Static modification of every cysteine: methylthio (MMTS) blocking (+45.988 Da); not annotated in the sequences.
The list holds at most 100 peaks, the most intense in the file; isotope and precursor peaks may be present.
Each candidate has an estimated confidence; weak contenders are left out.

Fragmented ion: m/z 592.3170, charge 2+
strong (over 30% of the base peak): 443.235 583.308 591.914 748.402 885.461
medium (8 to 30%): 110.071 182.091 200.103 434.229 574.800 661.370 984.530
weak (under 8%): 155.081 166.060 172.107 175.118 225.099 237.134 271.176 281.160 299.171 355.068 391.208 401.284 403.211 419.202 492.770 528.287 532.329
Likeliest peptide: QAVHSEMLLR
Match confidence: almost certain
Other possibilities: none found
Formula: C50H86N16O15S; Theoretical neutral mass: 1182.6179 Da; Error: +1.3 ppm; Explained intensity: 77%; Backbone bonds with an ion: 8 of 9; Measured neutral mass: 1182.619 Da
Marked peaks:
imm(H) 110.071
a2 172.107
y1 175.118
b2-18 182.091
b2 200.103
internal HS 225.099
internal VH 237.134
a3 271.176
b3-18 281.160
b3 299.171
y3 401.284
b4-17 419.202
y7-18(2+) 434.229
y7(2+) 443.235
y8(2+) 492.770
y9(2+) 528.287
y4 532.329
parent-18(2+) 583.308
y5 661.370
y6 748.402
y7 885.461
y8 984.530

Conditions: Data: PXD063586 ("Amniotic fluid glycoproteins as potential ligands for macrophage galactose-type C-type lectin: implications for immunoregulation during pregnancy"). Derived from Homo sapiens. Lectin (MGL, WFL, VVL) pull-down from amniotic fluid; TCEP reduction, MMTS alkylation, trypsin digestion; Evosep One with PepSep C18 column (44 or 88 min gradient); Orbitrap Exploris 480, positive mode, DDA top 40, HCD. The sample was digested using trypsin. Spectra were acquired on Orbitrap Exploris 480.